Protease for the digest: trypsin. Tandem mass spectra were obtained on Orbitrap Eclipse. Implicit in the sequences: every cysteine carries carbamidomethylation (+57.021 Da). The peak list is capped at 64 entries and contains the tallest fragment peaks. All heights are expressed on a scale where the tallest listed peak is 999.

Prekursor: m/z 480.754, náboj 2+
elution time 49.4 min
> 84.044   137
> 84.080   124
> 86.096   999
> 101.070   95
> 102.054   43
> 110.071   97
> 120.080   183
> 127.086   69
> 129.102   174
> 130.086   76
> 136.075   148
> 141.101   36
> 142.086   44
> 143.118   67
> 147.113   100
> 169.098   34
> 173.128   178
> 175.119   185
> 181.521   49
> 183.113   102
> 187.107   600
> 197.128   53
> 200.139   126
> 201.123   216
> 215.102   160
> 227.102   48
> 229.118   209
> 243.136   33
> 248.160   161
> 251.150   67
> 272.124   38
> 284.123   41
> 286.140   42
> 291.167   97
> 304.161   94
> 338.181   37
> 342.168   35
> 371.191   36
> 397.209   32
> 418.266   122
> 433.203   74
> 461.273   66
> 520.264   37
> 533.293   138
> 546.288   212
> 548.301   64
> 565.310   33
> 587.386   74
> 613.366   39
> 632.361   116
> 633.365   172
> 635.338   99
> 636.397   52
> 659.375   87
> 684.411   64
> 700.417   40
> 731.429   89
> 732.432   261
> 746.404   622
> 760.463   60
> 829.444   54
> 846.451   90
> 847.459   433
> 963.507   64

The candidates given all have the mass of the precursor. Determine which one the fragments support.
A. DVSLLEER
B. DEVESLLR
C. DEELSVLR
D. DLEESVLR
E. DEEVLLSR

A, sequence DVSLLEER. The b and y ions that match come to 7 for A, 1 for B, 2 for C, 2 for D and 2 for E.

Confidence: confident
Assignments: 175.119 (y1+) | 304.161 (y2+) | 433.203 (y3+) | 546.288 (y4+) | 659.375 (y5+) | 746.404 (y6+) | 215.102 (b2+) | 284.123 (b3-H2O+) | 397.209 (b4-H2O+) | 187.107 (a2+) | 84.044 (immonium E-H2O) | 86.096 (immonium L/I) | 102.054 (immonium E)
Likely co-fragmented peptide: IDVVDGITK (2+, m/z 480.27): 147.113 (y1+) | 229.118 (b2+) | 248.160 (y2+) | 418.266 (y4+) | 533.293 (y5+) | 632.361 (y6+) | 731.429 (y7+) | 846.451 (y8+)